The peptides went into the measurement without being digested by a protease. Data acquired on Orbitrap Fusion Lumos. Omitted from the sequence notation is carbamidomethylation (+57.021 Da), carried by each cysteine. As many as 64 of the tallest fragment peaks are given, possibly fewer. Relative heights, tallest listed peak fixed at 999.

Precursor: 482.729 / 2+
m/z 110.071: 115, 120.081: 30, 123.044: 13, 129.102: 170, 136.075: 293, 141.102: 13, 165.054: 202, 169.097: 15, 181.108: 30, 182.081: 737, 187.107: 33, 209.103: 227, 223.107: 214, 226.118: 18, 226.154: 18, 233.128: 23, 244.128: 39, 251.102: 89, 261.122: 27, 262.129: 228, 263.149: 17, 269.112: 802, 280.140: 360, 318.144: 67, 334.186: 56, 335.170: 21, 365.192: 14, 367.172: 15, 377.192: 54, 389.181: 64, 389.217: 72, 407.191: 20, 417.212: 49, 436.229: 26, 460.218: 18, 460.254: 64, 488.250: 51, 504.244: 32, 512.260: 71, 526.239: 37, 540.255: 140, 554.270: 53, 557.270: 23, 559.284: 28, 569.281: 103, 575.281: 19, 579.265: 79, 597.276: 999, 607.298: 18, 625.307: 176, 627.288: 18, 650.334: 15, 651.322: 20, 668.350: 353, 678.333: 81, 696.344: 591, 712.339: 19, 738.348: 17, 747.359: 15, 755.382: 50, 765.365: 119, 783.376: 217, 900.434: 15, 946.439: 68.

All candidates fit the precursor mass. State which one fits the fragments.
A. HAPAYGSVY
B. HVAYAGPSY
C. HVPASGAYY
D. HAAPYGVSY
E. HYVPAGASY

It is D, HAAPYGVSY.

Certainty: firm
Fragment matches: 597.276: b6 | 269.112: y2 | 182.081: y1 | 696.344: b7 | 280.140: b3 | 668.350: a7 | 136.075: imm. Y | 262.129: b3-H2O | 209.103: b2 | 783.376: b8 | 540.255: b5 | 765.365: b8-H2O | 110.071: imm. H | 569.281: a6 | 251.102: y2-H2O | 678.333: b7-H2O | 579.265: b6-H2O | 512.260: a5 | 318.144: PYG internal | 389.181: APYG internal | 377.192: b4 | 755.382: a8 | 417.212: PYGV internal | 244.128: GVS internal | 187.107: VS internal | 504.244: PYGVS internal | 181.108: a2 | 261.122: PY internal | 233.128: PY-CO internal | 407.191: y4-H2O | 226.118: GVS-H2O internal | 738.348: y7-H2O | 169.097: AP internal | 141.102: AP-CO internal